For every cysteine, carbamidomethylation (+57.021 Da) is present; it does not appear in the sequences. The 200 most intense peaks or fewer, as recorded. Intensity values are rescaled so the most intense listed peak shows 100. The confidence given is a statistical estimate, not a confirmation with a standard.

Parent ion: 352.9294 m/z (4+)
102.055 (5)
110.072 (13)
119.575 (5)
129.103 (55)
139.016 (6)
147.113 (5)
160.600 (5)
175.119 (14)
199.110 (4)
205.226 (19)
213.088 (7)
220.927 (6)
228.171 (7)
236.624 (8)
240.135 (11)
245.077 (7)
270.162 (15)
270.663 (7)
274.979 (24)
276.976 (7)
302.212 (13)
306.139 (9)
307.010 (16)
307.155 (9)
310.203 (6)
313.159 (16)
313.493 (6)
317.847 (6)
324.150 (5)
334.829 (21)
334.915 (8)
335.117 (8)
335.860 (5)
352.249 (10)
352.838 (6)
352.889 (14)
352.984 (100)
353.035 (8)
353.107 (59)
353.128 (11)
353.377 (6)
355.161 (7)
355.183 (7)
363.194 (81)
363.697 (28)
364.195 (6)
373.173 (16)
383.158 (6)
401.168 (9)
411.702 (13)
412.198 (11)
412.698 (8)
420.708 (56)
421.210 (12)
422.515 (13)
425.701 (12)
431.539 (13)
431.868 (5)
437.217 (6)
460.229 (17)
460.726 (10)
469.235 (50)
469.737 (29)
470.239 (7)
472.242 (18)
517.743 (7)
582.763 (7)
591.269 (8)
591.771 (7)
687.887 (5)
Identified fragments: 175.119 -> y1 | 270.162 -> y4++ | 363.194 -> y6++ | 420.708 -> y7++ | 469.235 -> y8++ | 313.159 -> y8+++ | 591.269 -> y10++ | 437.217 -> y11+++ | 228.171 -> b2 | 472.242 -> b4 | 236.624 -> b4++ | 412.198 -> b11+++ | 411.702 -> y7-H2O++ | 460.229 -> y8-H2O++ | 517.743 -> y9-H2O++ | 582.763 -> y10-NH3++ | 470.239 -> p+++ | 213.088 -> int(DP) | 245.077 -> int(ED) | 355.161 -> int(KED-H2O) | 373.173 -> int(KED) | 102.055 -> Imm-E | 110.072 -> Imm-H | 270.663 -> y4++ 13C | 313.493 -> y8+++ 13C | 363.697 -> y6++ 13C | 364.195 -> y6++ 13C2 | 421.210 -> y7++ 13C | 469.737 -> y8++ 13C | 591.771 -> y10++ 13C
Potential peptides:
- VKEDPDGEHARR [99%]
Modified residues: none
Calculated monoisotopic mass: 1407.6855 Da
Mass error: +2.1 ppm
Explained intensity: 47%
Backbone bonds with an ion: 7 of 11
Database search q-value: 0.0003

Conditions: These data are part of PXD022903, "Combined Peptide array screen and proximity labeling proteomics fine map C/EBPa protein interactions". Organism: Homo sapiens. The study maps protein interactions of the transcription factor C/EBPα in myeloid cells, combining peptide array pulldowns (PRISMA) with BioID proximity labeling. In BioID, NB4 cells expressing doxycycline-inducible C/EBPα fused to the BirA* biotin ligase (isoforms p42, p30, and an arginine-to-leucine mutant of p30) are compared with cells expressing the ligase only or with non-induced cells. Sample details: strain: NB4; material: cells; extract: neutravidin pulldown of biotinylated proteins; method: BioID, label-free DDA, Q Exactive HF-X. The proteins were cleaved with trypsin. MS/MS fragmentation: HCD.